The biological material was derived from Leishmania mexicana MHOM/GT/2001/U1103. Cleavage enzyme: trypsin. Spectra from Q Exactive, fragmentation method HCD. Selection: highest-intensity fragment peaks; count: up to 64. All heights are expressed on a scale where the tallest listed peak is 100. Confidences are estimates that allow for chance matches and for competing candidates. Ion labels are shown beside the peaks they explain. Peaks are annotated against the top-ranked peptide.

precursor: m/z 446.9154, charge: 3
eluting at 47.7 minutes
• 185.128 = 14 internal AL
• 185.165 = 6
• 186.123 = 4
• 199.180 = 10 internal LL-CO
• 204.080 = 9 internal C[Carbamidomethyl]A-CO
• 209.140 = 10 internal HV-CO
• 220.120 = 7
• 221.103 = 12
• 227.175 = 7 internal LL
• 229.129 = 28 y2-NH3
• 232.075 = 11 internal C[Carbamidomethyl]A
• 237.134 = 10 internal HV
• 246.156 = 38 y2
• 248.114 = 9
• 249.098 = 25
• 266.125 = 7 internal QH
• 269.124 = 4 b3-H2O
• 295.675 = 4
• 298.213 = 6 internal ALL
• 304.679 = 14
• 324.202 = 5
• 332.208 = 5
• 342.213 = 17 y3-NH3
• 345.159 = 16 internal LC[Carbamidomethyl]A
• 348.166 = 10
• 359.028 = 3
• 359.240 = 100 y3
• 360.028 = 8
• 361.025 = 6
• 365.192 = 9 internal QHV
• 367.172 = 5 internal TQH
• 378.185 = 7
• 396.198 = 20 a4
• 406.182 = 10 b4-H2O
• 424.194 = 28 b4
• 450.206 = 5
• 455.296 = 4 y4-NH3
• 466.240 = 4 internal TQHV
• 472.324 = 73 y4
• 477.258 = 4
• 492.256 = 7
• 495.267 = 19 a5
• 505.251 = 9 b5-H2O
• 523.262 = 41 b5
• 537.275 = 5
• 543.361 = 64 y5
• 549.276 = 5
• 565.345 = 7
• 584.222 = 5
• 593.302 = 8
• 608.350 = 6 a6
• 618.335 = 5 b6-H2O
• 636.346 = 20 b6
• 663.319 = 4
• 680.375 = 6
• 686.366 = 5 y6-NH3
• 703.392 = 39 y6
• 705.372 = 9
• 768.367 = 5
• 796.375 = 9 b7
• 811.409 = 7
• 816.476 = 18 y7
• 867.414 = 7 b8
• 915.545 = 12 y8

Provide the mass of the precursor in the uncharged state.
1337.724 Da [(m/z − 1.00728) × 3].

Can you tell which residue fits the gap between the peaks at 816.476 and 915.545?
Delta = 99.069; match: valine (V) (residue mass 99.068).

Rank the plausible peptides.
GTQHVLC[Carbamidomethyl]ALLAR
Probability: 99%
Lower-ranked matches: -

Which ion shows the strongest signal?
Ion: y3. m/z: 359.240. Corresponds to the last 3 residues (LAR), charge 1+.

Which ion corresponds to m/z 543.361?
At m/z 543.361: y5, corresponding to the last 5 residues (ALLAR), charge 1+.

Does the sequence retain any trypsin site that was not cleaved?
No, none.